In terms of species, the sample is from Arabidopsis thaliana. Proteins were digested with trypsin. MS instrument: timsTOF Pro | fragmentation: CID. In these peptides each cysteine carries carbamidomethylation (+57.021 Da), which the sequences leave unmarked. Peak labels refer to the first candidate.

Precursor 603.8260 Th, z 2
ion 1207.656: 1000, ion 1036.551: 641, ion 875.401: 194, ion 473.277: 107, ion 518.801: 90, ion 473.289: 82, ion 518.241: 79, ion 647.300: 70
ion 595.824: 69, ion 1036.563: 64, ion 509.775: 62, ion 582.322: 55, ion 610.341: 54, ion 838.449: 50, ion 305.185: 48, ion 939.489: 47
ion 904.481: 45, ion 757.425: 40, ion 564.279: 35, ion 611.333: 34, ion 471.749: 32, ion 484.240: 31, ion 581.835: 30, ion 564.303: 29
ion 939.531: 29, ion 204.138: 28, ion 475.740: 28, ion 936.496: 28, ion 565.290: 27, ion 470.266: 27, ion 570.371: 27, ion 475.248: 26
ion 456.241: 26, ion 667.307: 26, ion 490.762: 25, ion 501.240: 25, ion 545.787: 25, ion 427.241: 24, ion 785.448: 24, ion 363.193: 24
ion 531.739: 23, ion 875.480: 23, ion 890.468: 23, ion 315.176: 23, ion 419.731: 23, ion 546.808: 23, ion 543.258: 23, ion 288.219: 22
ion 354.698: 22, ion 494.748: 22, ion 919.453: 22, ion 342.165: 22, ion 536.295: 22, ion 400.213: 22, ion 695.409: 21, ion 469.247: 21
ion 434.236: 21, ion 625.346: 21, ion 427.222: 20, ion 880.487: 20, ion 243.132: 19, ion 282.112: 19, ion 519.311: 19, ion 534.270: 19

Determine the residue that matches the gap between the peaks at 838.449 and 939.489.
Measured gap 101.040 versus residue mass 101.048: a match to threonine (T).

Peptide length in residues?
The peptide is 12 residues long.

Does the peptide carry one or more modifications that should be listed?
None.

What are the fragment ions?
| m/z | ion |
|---|---|
| 204.138 | y2+ |
| 305.185 | y3+ |
| 419.731 | y8++ |
| 427.222 | int. IPTD |
| 456.241 | y5-NH3+ |
| 473.277 | y5+ |
| 484.240 | b5+ |
| 509.775 | y10-H2O++ |
| 564.279 | int. PTDLH |
| 610.341 | y6+ |
| 838.449 | y8+ |
| 939.489 | y9+ |
| 1036.551 | y10+ |

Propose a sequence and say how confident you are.
GIPTDLHPATGK [firm, 99%]

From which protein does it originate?
DNA gyrase subunit B, chloroplastic (GYRBC, Q9SS38), residues 160 to 171 (shared; other genes: 2).

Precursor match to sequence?
Calculated m/z: 603.8275; error: -2.5 ppm.

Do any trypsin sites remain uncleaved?
No site was missed.